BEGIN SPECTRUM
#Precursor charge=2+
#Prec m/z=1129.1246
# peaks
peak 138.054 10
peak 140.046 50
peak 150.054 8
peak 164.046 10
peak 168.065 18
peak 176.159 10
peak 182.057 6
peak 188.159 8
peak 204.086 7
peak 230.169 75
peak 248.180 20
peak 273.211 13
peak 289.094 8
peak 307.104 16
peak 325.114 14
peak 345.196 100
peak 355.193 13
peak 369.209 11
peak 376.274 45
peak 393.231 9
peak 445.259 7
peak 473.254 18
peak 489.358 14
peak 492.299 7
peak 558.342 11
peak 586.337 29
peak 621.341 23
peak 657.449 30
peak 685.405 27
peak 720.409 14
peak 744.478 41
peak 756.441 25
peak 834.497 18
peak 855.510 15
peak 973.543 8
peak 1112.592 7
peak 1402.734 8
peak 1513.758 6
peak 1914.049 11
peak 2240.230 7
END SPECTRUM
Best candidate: [TMT6plex]-N[Deamidated]GAIVAVTGDGVNDSPALK[TMT6plex] 0.99
Modified residues: a TMT 6/10/11-plex tag on the N-terminus, deamidation on N1 and a TMT 6/10/11-plex tag on K19
Theoretical neutral mass: 2256.2367 Da
Intensity explained: 60%
Source protein: Sodium/potassium-transporting ATPase subunit alpha (NEMVEDRAFT_v1g245490, A7SII2)
Protein positions: 744-762
Taxon: Nematostella vectensis
Peak assignments: 230.169 -> whole tag; 345.196 -> b1; 369.209 -> internal SPAL; 376.274 -> y1; 445.259 -> a3; 473.254 -> b3; 489.358 -> y2; 558.342 -> a4; 586.337 -> b4; 657.449 -> y4; 685.405 -> b5; 744.478 -> y5; 756.441 -> b6; 855.510 -> b7; 973.543 -> y7; 1402.734 -> y12; 1513.758 -> b14

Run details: This sample is of Nematostella vectensis origin. Conditions of this sample: material: decellularized mesoglea (extracellular matrix). The proteins underwent trypsin digestion. Spectra were acquired on Q Exactive.